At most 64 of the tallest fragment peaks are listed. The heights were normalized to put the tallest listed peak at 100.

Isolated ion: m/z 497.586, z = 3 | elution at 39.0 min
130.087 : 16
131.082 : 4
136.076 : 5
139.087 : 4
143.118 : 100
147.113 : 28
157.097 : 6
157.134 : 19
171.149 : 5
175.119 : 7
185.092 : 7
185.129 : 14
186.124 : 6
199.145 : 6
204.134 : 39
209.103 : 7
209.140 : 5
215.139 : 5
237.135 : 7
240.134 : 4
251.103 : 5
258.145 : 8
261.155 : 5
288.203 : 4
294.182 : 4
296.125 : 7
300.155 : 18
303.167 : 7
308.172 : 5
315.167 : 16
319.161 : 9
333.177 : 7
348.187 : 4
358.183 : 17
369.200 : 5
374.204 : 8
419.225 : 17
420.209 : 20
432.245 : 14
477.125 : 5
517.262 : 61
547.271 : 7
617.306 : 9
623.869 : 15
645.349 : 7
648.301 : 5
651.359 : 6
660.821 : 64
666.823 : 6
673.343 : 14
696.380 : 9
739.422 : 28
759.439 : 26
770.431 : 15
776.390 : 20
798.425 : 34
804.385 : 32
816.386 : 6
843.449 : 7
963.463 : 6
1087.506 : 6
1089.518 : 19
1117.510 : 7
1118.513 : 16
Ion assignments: 147.113 [y1 +K] | 204.134 [y2 +G] | 333.177 [y3 +E] | 420.209 [y4 +S] | 517.262 [y5 +P] | 648.301 [y6 +M] | 963.463 [y9 +PAF] | 617.306 [y11^2 +NR] | 660.821 [y12^2 +S] | 258.145 [b2 +[Carbamidomethyl]-IS] | 696.380 [b6] | 843.449 [b7 +F] | 130.087 [y1-17] | 186.124 [y2-18] | 315.167 [y3-18] | 240.134 [b2-18] | 143.118 [a1] | 157.097 [int(PS-28)] | 185.092 [int(PS)] | 358.183 [int(SNR)]
ID: [Carbamidomethyl]-ISNRPAFMPSEGK, 90%
Mods: carbamidomethylation on the N-terminus
Monoisotopic mass: 1489.7347 Da
Share of listed intensity explained: 48%
Bonds covered: 10 of 12
Organism: Mus musculus
Observed mass: 1489.736 Da
Stretches of unproven order: N3-R4, P5-A6

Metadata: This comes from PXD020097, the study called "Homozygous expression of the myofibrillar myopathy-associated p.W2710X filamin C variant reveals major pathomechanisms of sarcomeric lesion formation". The origin of the sample is Mus musculus. The sample: material: soleus muscle fiber sarcoplasm, laser-microdissected; extract: tryptic digest. Proteins were digested with trypsin. Measurements were performed with Q Exactive as the instrument.